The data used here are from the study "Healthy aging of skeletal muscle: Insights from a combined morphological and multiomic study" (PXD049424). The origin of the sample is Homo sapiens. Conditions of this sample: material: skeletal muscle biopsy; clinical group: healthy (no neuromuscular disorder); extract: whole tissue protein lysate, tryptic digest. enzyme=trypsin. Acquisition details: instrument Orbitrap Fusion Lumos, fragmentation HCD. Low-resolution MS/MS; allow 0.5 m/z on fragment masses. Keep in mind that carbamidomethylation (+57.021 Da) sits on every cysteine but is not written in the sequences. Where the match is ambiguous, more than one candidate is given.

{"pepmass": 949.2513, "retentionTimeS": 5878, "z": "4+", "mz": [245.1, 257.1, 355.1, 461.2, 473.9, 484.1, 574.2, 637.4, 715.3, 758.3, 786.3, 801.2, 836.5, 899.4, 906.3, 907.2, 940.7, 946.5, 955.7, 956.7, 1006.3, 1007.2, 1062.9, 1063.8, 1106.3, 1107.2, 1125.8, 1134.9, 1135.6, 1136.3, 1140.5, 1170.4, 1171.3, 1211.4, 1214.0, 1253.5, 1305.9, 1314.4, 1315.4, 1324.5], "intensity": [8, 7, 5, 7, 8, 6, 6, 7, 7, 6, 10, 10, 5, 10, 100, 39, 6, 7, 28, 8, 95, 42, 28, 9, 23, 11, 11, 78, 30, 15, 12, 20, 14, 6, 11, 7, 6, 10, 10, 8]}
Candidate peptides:
- EDVGTYELCVSNSAGSITVPITIIVLDRPGPPGPIR selected as M+1 0.30
- EDVGTYELCVSN[+0.9840]SAGSITVPITIIVLDRPGPPGPIR 0.10
- something else 0.60
Peak assignments (best match):
245.1 → b2
473.9 → y9^2
484.1 → b5-H2O
801.2 → y15^2
906.3 → y17^2
946.5 → y9
955.7 → y18^2
1006.3 → y19^2
1062.9 → y20^2
1106.3 → y21^2
1125.8 → y22-H2O^2 or y32-H2O^3
1134.9 → y22^2
1170.4 → y23^2
1214.0 → y24^2
1253.5 → b11
1314.4 → y26^2